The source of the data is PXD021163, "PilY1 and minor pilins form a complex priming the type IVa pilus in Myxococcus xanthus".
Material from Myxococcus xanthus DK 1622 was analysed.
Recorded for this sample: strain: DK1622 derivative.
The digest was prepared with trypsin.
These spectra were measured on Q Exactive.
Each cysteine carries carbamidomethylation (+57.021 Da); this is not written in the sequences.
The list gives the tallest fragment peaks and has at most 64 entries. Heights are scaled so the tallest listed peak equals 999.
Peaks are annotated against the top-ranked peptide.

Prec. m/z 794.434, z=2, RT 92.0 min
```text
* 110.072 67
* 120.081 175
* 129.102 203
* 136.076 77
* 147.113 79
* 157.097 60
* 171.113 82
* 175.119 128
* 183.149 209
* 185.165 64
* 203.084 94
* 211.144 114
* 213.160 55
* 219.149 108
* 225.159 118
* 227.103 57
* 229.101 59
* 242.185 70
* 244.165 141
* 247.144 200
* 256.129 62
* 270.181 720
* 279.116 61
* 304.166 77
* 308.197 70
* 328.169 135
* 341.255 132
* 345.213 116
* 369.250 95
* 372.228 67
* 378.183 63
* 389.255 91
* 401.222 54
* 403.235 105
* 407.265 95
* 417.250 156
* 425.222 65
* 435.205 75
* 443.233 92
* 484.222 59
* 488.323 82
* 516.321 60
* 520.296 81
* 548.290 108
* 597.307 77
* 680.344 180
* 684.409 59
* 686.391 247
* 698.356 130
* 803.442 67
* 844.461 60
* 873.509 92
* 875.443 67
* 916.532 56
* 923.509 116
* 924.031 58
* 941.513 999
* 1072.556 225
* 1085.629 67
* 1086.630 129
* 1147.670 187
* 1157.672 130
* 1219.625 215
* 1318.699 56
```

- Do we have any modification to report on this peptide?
  No, nothing to report.

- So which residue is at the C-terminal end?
  Residue: lysine (K).

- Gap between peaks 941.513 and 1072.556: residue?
  A gap of 131.043 fits methionine (M), residue mass 131.040.

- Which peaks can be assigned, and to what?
  120.081: imm F, 129.102: a2, 147.113: y1, 157.097: b2, 171.113: internal GI, 185.165: internal IV-CO, 213.160: internal IV, 219.149: internal VF-CO, 229.101: internal MP, 242.185: a3, 244.165: y2, 247.144: internal VF, 256.129: internal PGT, 270.181: b3, 279.116: internal FM, 341.255: a4, 345.213: y3, 369.250: b4, 378.183: internal VFM, 417.250: internal GIVF, 443.233: internal TPML, 484.222: internal PGTPM, 488.323: a5, 516.321: b5, 597.307: internal PGTPML, 686.391: y6, 844.461: y8, 923.509: y9-H2O, 941.513: y9, 1072.556: y10, 1219.625: y11, 1318.699: y12

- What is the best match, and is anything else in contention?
  VGIVFMPGTPMLTPK
Estimated confidence: near certain

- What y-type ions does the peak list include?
  y1, y2, y3, y6, y8, y9, y10, y11 and y12.

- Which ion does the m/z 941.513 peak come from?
  The peak at m/z 941.513 is the ion y9, which here means the last 9 residues (PGTPMLTPK), charge 1+.